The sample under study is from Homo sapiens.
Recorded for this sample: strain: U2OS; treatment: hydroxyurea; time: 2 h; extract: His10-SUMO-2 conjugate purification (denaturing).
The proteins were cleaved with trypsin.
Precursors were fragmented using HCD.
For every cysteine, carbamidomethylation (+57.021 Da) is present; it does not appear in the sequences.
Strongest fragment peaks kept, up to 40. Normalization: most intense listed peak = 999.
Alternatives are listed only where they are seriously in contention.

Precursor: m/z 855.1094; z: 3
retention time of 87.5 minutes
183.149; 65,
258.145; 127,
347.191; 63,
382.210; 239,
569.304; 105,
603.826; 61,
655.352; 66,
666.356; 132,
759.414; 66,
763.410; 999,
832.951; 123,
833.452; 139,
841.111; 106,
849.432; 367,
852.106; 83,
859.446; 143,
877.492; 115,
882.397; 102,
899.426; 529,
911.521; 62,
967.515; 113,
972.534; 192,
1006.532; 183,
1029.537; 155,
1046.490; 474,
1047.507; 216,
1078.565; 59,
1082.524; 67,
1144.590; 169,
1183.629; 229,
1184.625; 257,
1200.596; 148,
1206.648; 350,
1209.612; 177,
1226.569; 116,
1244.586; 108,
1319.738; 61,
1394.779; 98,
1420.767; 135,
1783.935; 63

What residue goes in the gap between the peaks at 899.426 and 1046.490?
The difference is 147.064, which corresponds to phenylalanine (F), residue mass 147.068.

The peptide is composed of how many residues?
Residue count: 21.

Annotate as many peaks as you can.
y3+ +AEK (347.191) | y7+ (877.492) | y8+ +E (1006.532) | y10+ +SL (1206.648) | y10++ (603.826) | y11+ +I (1319.738) | y12+ +T (1420.767) | y13++ +P (759.414) | y14++ +F (832.951) | b5+ (655.352) | b7+ +ED (899.426) | b8+ +F (1046.490) | b10+ +PT (1244.586) | b19++ (1144.590) | y2-H2O+ (258.145) | b7-NH3+ (882.397) | b10-H2O+ (1226.569) | b20-NH3++ (1200.596) | parent-NH3+++ (849.432) | y14++ isotope (833.452)

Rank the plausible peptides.
- [Carbamyl]-DRQVLEDFPTISLEFRNLAEK 99%

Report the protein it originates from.
Squalene synthase (FDFT1, P37268), residues 118 to 138.

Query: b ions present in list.
b5, b7, b8, b10 and b19.